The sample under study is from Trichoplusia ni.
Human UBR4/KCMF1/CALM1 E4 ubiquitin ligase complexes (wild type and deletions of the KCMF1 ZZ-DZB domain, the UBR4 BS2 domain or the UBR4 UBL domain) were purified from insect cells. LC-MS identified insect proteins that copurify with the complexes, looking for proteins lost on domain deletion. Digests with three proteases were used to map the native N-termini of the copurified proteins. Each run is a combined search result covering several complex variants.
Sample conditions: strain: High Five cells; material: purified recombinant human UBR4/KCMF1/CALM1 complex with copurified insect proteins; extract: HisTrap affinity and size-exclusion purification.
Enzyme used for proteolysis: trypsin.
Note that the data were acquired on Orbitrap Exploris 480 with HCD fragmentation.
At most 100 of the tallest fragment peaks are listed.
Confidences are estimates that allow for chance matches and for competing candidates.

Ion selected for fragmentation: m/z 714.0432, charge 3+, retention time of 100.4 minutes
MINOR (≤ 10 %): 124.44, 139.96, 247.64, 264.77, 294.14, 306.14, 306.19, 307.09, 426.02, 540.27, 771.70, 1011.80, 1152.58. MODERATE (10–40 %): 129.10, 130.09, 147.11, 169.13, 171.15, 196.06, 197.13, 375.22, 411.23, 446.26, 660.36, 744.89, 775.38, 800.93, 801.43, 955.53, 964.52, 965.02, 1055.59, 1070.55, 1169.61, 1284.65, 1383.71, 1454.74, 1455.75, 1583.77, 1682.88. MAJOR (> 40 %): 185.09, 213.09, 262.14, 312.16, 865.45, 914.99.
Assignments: 147.11 y1, 262.14 y2, 375.22 y3, 446.26 y4, 660.36 y6, 775.38 y7, 800.93 y14^2+, 865.45 y15^2+, 914.99 y16^2+, 964.52 y17^2+, 213.09 b2, 312.16 b3, 411.23 b4, 540.27 b5, 129.10 y1-H2O, 130.09 y1-NH3, 955.53 y17-H2O^2+, 294.14 b3-H2O, 185.09 a2, 169.13 int PV-CO, 197.13 int PV, 801.43 y14^2+ M+1, 965.02 y17^2+ M+1
Proposed sequence: DPVVEITRLNLDDVDALDK
Conf.: firm
Other candidates: nothing close
Mods: none
Formula: C92H154N24O34
Calculated mass: 2139.1059 Da
Mass error: +0.9 ppm
Backbone bonds with an ion: 10 of 18
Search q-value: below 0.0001
Protein: Inner centromere protein A isoform X1 (LOC113502905, A0A7E5WIE1)
Protein positions: 380-398
Order taken from the database: D1-P2, I6-D12, V14-D15